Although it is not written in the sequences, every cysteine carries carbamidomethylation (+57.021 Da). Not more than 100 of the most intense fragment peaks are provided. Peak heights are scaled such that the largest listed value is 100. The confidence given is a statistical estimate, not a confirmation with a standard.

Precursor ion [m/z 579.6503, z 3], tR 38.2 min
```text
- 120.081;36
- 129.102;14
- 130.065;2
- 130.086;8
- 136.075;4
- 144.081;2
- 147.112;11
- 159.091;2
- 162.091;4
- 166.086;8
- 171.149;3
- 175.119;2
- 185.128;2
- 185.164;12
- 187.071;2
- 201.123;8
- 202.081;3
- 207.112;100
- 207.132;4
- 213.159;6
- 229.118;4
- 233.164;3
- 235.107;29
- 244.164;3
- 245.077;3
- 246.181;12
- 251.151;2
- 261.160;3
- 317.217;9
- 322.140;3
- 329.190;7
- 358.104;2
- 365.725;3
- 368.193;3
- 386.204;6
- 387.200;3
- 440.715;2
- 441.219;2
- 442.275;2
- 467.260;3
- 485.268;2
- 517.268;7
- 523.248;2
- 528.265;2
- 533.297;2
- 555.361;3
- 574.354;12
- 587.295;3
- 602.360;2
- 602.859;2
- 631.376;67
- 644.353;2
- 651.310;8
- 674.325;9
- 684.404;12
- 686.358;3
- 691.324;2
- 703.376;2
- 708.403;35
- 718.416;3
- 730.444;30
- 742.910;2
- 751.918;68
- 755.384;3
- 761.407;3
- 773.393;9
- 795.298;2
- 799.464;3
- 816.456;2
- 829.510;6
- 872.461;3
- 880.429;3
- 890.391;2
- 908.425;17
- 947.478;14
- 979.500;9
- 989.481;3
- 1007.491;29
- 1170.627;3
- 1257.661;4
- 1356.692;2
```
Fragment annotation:
147.112 → y1
246.181 → y2
317.217 → y3
574.354 → y6
631.376 → y7
730.444 → y8
365.725 → y8^2+
829.510 → y9
602.360 → y12^2+
708.403 → y14^2+
751.918 → y15^2+
235.107 → b2
322.140 → b3
908.425 → b8
1007.491 → b9
129.102 → y1-H2O
130.086 → y1-NH3
742.910 → y15-H2O^2+
989.481 → b9-H2O
207.112 → a2
880.429 → a8
979.500 → a9
185.128 → int(LA)
201.123 → int(SL)
202.081 → int(GGS)
587.295 → int(PDRFA)
686.358 → int(PDRFAV)
120.081 → F immonium
602.859 → y12^2+ isotope
Leading candidate: SFSPDRFAVVGGSLAVK
Confidence: firm
Modifications: none
Chemical formula: C79H125N21O23
Theoretical neutral mass: 1735.9257 Da
Intensity explained: 72%
Backbone bonds with an ion: 10 of 16
Source protein: Translocon-associated protein subunit beta (NEZAVI_LOCUS15400, A0A9P0MUL6)
Protein positions: 69-85
Species: Nezara viridula
Stretches of unproven order: S1-F2, P4-D5, R6-A8, G12-L14

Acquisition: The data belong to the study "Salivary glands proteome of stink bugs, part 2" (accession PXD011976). The sample was sourced from Nezara viridula. The sample was digested using trypsin. Which instrument? Q Exactive Plus.